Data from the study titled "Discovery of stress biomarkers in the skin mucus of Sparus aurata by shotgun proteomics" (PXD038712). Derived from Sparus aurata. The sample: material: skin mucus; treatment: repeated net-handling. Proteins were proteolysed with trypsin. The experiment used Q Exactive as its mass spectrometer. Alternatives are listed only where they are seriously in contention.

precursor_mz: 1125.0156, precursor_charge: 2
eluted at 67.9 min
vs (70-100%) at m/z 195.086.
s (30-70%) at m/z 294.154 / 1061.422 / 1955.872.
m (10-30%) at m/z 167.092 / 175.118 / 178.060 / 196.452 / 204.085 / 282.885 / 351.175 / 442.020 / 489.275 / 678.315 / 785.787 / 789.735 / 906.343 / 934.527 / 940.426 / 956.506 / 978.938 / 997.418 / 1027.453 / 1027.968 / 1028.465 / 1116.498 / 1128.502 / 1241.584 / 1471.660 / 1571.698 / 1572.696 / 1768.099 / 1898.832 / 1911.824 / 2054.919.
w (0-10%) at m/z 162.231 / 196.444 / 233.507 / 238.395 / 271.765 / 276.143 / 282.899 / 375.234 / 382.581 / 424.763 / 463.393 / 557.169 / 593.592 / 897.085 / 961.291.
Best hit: GHVGPTETNDLTSC[Carbamidomethyl]YQNSLR (0.99)
Mods: carbamidomethylation on C14
Elemental formula: C92H145N29O35S
Monoisotopic mass: 2248.0179 Da
Mass error: -0.5 ppm
Source protein: Mono-ADP ribosylhydrolase 2 (macrod2, A0A671YPJ0)
Position in protein: 145-164
Protein's organism: Sparus aurata
Fragment matches:
ion	m/z
a2	167.092
y1	175.118
b2	195.086
b3-H2O	276.143
b3	294.154
b4	351.175
y3	375.234
y4	489.275
b7	678.315
y7	940.426
y8	1027.453
y18++	1027.968
y18++ isotope	1028.465
precursor-NH3++	1116.498
y9	1128.502
y10	1241.584
y13	1571.698
y13 isotope	1572.696
y16	1898.832
y17	1955.872
y18	2054.919